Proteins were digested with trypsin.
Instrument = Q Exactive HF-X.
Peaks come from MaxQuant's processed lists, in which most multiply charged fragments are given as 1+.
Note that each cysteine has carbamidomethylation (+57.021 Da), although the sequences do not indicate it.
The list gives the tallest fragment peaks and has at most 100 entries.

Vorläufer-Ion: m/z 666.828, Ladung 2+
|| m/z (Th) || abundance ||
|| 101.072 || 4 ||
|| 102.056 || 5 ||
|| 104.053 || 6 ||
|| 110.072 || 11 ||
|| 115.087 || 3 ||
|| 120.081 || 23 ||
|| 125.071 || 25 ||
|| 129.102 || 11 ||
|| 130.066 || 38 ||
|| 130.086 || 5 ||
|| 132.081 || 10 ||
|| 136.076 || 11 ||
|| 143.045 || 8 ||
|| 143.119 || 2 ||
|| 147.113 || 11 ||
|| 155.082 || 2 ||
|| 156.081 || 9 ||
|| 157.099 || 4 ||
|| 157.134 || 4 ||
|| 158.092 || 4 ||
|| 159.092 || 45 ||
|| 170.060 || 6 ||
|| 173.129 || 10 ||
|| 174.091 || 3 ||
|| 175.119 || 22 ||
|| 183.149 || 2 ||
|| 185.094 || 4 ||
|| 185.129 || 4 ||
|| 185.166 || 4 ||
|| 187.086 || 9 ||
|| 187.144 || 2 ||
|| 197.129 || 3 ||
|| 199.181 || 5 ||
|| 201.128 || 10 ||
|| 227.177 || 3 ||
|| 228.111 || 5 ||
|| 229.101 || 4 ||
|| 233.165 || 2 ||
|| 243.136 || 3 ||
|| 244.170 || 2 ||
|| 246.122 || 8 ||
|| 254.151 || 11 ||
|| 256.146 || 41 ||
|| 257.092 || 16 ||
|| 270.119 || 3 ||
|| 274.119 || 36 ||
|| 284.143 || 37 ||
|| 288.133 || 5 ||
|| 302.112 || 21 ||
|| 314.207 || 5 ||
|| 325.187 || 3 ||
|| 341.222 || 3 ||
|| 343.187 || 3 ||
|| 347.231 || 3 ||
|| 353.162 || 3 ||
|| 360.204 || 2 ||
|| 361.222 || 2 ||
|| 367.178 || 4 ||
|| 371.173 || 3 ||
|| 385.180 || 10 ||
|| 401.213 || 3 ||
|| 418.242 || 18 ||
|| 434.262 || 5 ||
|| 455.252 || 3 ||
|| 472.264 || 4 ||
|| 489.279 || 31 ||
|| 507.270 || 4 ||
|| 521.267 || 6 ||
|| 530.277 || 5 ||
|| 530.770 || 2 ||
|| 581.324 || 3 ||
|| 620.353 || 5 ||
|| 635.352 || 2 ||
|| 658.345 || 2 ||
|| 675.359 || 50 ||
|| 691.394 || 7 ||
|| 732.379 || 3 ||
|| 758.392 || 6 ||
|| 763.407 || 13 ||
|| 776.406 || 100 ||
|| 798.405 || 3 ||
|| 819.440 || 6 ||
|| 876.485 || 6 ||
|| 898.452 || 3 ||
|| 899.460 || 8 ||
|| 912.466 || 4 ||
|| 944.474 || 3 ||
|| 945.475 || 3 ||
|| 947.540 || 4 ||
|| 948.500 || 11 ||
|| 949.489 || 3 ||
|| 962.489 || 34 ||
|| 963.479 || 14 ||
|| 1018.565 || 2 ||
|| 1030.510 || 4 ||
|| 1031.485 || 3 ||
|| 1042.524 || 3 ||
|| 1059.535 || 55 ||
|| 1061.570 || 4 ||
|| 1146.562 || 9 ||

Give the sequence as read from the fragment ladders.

Neutral precursor mass: 1331.641 Da, from m/z 666.828 at charge 2+.

Starting from water plus a proton (19.018), the y series reads from the C-terminus:
y1 175.119: +156.101 = R
y3 361.222: +186.103 = a gap consistent with S + V
y4 418.242: +57.020 = G
y5 489.279: +71.037 = A
y6 675.359: +186.080 = W
y7 776.406: +101.047 = T
y8 962.489: +186.083 = W
y9 1059.535: +97.046 = P
y10 1146.562: +87.027 = S
Interval from the last y ion to the full peptide (MH+): 186.09 = W

b ladder as read from the N-terminus, with a proton (1.007) as the base:
b2 274.119: +273.112 = a gap consistent with C(+57.02) + L/I, or S + W
b3 371.173: +97.054 = P

Partial sequence: WSPWTWAG<186.103>R.

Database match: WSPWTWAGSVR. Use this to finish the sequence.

186.103: SV, 186.100 by calculation
The whole peptide comes to 1331.641 Da, against 1331.641 measured.

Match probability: 99%
Fragment ions: 175.119: y1, 361.222: y3, 418.242: y4, 489.279: y5, 675.359: y6, 776.406: y7, 962.489: y8, 1059.535: y9, 530.277: y9++, 1146.562: y10, 274.119: b2, 371.173: b3, 158.092: y1-NH3, 401.213: y4-NH3, 758.392: y7-H2O, 944.474: y8-H2O, 1042.524: y9-NH3, 521.267: y9-H2O++, 353.162: b3-H2O, 246.122: a2, 157.099: int(SP-CO), 185.094: int(SP), 288.133: int(WT), 159.092: W immonium, 945.475: y8-H2O isotope